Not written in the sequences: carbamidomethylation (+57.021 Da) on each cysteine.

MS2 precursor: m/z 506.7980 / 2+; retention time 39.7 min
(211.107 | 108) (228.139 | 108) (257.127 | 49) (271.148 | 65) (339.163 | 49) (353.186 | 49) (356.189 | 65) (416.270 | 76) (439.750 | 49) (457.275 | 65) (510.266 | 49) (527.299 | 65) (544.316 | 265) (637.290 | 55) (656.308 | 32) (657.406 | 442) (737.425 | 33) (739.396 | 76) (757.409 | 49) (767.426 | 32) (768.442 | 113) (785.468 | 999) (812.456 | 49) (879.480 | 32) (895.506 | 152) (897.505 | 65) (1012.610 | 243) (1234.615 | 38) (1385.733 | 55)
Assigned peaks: 416.27 y3 +QLR | 544.32 y4 +Q | 657.41 y5 +I | 785.47 y6 +Q | 356.19 b3 +VQQ | 527.30 y4-NH3 | 768.44 y6-NH3 | 211.11 b2-NH3 | 339.16 b3-NH3 | 257.13 int QQ
Proposed peptides:
* VQQIQQLR (prob. 0.99)
PTMs: none
Monoisotopic mass: 1011.5825 Da
Precursor error: -1.1 ppm
Cleavages seen: 4 of 7
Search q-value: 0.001
From protein: Synthesis of cytochrome C oxidase 2 S homeolog isoform X1 (sco2.S, A0A8J0TX57)
Observed mass: 1011.581 Da

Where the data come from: In terms of species, the sample is from Xenopus laevis. The study asks which chromatin-bound and nuclear proteins interact with Polo-like kinase 1 during unperturbed DNA replication in Xenopus egg extracts. Sperm nuclei replicated in extract for 15 or 60 minutes were cross-linked, their chromatin was sheared, and it was immunoprecipitated with anti-Plk1 or pre-immune control serum before shotgun proteomics. Experimental condition: material: chromatin immunoprecipitate from sperm nuclei replicated in egg extract; extract: formaldehyde cross-linked chromatin immunoprecipitation, in-gel tryptic digest. The enzyme used for digestion was trypsin. The instrument used was TripleTOF 4600.